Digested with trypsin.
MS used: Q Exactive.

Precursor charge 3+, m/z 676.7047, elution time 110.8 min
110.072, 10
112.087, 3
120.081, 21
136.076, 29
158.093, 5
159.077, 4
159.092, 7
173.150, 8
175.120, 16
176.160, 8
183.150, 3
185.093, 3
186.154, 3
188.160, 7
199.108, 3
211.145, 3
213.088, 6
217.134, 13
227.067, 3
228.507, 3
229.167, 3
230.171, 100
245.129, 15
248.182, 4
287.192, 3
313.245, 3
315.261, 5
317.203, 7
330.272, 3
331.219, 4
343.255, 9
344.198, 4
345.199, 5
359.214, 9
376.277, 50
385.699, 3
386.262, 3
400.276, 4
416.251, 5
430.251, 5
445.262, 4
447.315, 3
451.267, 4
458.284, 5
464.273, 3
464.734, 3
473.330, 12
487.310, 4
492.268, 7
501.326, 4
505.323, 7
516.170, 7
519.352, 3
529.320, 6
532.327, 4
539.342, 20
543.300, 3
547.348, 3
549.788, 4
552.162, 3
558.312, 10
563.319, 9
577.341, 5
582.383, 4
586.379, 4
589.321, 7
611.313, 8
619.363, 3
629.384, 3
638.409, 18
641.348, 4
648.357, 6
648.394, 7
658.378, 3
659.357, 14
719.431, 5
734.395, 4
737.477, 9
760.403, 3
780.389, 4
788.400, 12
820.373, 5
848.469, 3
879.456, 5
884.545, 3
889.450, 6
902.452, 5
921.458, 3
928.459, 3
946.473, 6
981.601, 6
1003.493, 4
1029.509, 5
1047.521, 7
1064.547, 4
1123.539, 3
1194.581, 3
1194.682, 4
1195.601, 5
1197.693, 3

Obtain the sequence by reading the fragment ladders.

The precursor is at m/z 676.7047, its charge is 3+, and its neutral mass is 2027.092 Da.

y ions: C-terminus first, starting mass water plus a proton (19.018):
y1 376.277: +357.259 = K(+229.16)
y2 539.342: +163.065 = Y
y3 638.409: +99.067 = V
y4 737.477: +99.068 = V
y5 884.545: +147.068 = F
y6 981.601: +97.056 = P
How far from the last y ion to MH+? 1046.50 = a stretch of undetermined residues

With a proton (1.007) as the starting point, the b ladder from the N-terminus reads:
b1 359.214: +358.207 = E with the terminal +229.16
b2 430.251: +71.037 = A
b3 558.312: +128.061 = Q
b4 659.357: +101.045 = T
b5 788.400: +129.043 = E
b6 889.450: +101.050 = T
b7 946.473: +57.023 = G
b8 1047.521: +101.048 = T

The spectrum matches (tmt)-EAQTETGTPFVVYK(tmt), whose calculated mass is 2027.098 Da.

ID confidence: high, 99%
Peak identities: 120.081 immonium F | 136.076 immonium Y | 230.171 tag ion | 331.219 a1 | 344.198 int PFV | 359.214 b1 | 376.277 y1 | 430.251 b2 | 539.342 y2 | 558.312 b3 | 638.409 y3 | 641.348 b4-H2O | 659.357 b4 | 737.477 y4 | 760.403 a5 | 788.400 b5 | 884.545 y5 | 889.450 b6 | 928.459 b7-H2O | 946.473 b7 | 981.601 y6 | 1029.509 b8-H2O | 1047.521 b8